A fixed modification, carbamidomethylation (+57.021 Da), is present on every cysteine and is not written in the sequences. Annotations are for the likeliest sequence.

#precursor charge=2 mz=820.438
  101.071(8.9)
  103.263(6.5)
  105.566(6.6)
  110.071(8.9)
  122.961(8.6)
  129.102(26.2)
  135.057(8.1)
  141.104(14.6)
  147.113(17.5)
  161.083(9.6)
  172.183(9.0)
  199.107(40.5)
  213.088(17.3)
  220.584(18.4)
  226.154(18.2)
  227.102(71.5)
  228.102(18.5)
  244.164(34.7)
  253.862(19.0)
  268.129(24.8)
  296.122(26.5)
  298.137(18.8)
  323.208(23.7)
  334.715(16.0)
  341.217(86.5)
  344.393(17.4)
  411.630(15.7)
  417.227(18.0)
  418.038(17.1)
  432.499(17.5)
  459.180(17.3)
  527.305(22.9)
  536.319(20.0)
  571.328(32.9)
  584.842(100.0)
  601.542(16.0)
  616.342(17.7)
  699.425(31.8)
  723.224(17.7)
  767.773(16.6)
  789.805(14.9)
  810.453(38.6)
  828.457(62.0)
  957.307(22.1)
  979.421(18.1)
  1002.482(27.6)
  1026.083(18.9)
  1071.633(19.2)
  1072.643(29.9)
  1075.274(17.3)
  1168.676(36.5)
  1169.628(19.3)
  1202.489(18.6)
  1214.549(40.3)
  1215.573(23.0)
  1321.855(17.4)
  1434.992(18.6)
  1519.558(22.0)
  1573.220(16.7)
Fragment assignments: 147.113 is y1, 244.164 is y2, 341.217 is y3, 1071.633 is y9, 536.319 is y9^2, 1168.676 is y10, 584.842 is y10^2, 129.102 is y1-18, 226.154 is y2-18, 323.208 is y3-18, 527.305 is y9-18^2, 228.102 is b3-18, 571.328 is int. PPTFK, 699.425 is int. PPTFKK
Peptide call: SSAPEPPTFKKEPPK
Reliability: 90%
Mods: none
Elemental formula: C75H118N18O23
Monoisotopic mass: 1638.8617 Da
Matched intensity: 34%
Observed mass: 1638.861 Da
Residues whose order the peaks leave open: S1-E5, P7-E12

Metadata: Sample conditions: run type: standard. Fragmentation was carried out by HCD. These are synthetic peptides, not a digest.